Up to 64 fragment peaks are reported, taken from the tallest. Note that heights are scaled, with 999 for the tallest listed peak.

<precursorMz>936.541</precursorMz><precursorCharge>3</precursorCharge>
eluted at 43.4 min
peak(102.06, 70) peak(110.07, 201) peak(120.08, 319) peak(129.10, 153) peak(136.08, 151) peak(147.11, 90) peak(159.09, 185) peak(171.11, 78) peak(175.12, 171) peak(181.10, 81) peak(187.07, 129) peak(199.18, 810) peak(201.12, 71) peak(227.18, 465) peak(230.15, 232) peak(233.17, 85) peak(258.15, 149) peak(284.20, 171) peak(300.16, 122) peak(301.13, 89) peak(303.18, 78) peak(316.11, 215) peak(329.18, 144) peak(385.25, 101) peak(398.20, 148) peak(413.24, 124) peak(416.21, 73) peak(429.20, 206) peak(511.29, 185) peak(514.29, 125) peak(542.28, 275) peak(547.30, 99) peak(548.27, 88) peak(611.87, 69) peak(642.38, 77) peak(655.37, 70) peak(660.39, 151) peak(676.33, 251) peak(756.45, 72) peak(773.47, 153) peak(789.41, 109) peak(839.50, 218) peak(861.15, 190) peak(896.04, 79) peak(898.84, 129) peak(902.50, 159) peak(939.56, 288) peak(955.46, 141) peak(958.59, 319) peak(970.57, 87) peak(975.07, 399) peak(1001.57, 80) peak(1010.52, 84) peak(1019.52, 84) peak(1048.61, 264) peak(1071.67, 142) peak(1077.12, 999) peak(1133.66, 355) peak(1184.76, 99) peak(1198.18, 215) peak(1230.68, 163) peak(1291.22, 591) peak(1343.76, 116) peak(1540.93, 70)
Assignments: y_1 +R = 175.12 | y_3 +GA = 303.18 | y_5 +LM = 547.30 | y_6 +L = 660.39 | y_7 +L = 773.47 | y_9 +GK = 958.59 | y_10 +L = 1071.67 | y_11 +L = 1184.76 | y_14 +DLQ = 1540.93 | y_15 2+ +H = 839.50 | y_16 2+ +L = 896.04 | y_17 2+ +S = 939.56 | y_18 2+ +A = 975.07 | y_19 2+ +F = 1048.61 | y_20 2+ +G = 1077.12 | y_21 2+ +L = 1133.66 | y_22 2+ +E = 1198.18 | y_24 2+ +GE = 1291.22 | y_24 3+ = 861.15 | y_25 3+ +L = 898.84 | b_2 +IL = 227.18 | b_3 +G = 284.20 | b_4 +E = 413.24 | b_5 +E = 542.28 | b_6 +L = 655.37 | y_7-NH3 = 756.45 | a_2 = 199.18 | a_4 = 385.25 | a_5 = 514.29 | internal-LG = 171.11 | internal-GE = 187.07 | internal-SL = 201.12 | internal-LGE = 300.16 | internal-GEE = 316.11 | internal-LGEE = 429.20 | imm(E) = 102.06 | imm(H) = 110.07 | imm(F) = 120.08
Match: ILGEELGFASLHDLQLLGKLLLMGAR
Match probability: 0.90
Mods: none; Elemental formula: C128H215N33O35S; Theoretical neutral mass: 2806.5779 Da; Matched intensity: 73%; From protein: Apolipoprotein B-100 (APOB, P04114); Protein positions: 779-804; Neutral mass: 2806.601 Da

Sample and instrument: The specimen is from Homo sapiens. Sample conditions: material: blood plasma. Peptides were produced with trypsin as the protease. Ions fragmented via HCD.